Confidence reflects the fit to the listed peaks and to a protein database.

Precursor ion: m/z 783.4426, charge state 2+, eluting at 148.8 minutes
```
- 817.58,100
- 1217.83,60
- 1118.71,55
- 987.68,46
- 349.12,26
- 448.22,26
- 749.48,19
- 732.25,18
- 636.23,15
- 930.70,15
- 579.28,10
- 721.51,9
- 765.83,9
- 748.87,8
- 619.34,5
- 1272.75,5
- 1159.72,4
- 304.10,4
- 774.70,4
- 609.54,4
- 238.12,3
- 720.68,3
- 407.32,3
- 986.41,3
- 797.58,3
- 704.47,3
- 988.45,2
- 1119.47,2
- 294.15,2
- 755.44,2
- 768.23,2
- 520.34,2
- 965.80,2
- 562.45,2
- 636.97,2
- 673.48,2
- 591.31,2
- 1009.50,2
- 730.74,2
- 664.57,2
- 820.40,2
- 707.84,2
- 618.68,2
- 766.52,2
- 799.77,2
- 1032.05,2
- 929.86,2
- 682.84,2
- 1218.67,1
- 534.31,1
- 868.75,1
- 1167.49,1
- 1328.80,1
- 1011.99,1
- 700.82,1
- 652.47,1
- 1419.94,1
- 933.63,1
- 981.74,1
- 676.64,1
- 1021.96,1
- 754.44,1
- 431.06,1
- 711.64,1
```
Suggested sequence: (cam)-YQVMGIPSLLIFK
Match confidence: fair
Could also be: none close
Precursor neutral mass: 1564.871 Da
Peak labels: y2 at 294.15, y3 at 407.32, y4 at 520.34, y6 at 720.68, y7 at 817.58, y8 at 930.70, y9 at 987.68, y10 at 1118.71, y11 at 1217.83, y11^2 at 609.54, b2 at 349.12, b3 at 448.22, b4 at 579.28, b5 at 636.23, b6 at 749.48, b10 at 1159.72, b11 at 1272.75, b5-NH3 at 619.34, b6-NH3 at 732.25, a6 at 721.51, prec-H2O^2 at 774.70, y11 13C at 1218.67

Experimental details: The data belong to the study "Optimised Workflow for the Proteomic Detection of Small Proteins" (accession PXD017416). Origin (species): Bacillus subtilis subsp. subtilis str. 168. The sample: strain: 168 trp+; material: cells; extract: trypsin digest; method: LTQ Orbitrap Elite, CID. Digested with trypsin. Spectra were acquired by CID fragmentation. MS2 resolution: low (0.5 m/z tolerance).